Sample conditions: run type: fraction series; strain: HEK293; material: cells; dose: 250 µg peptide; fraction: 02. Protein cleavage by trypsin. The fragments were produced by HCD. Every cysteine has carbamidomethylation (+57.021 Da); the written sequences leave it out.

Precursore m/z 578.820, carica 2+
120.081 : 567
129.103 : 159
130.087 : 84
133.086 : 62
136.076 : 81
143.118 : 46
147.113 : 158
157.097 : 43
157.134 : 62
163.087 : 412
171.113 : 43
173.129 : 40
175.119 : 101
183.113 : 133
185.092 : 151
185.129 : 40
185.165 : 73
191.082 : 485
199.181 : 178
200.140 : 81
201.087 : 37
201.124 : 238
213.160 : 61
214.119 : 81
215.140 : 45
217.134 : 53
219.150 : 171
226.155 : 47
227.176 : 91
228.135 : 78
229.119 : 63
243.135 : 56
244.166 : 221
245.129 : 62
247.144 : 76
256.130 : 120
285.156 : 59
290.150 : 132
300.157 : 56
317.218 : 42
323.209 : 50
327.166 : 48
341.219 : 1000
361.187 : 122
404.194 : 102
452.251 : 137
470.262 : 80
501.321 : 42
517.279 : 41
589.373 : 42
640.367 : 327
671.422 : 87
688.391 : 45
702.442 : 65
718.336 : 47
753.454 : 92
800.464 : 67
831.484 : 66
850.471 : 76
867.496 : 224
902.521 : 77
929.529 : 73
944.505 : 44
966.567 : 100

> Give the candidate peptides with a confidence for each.
  [Carbamyl]-FVNLGIEPPK: firm

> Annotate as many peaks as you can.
[(120.08, "immonium F"), (129.10, "y1-H2O"), (130.09, "y1-NH3"), (143.12, "internal-LG-CO"), (147.11, "y1"), (163.09, "a1"), (171.11, "internal-LG"), (191.08, "b1"), (200.14, "internal-NL-CO"), (214.12, "internal-VN"), (215.14, "internal-IE-CO"), (226.16, "y2-H2O"), (228.14, "internal-NL"), (243.14, "internal-IE"), (244.17, "y2"), (285.16, "internal-NLG"), (290.15, "b2"), (300.16, "internal-GIE"), (323.21, "y3-H2O"), (341.22, "y3"), (404.19, "b3"), (452.25, "y4-H2O"), (470.26, "y4"), (517.28, "b4"), (640.37, "y6"), (753.45, "y7"), (850.47, "y8-NH3"), (867.50, "y8"), (966.57, "y9")]

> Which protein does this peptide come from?
26S proteasome regulatory subunit 7 (PSMC2, P35998), residues 201 to 210.

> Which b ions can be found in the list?
b1, b2, b3 and b4.

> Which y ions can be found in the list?
y1, y2, y3, y4, y6, y7, y8 and y9.

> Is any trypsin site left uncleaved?
None were missed.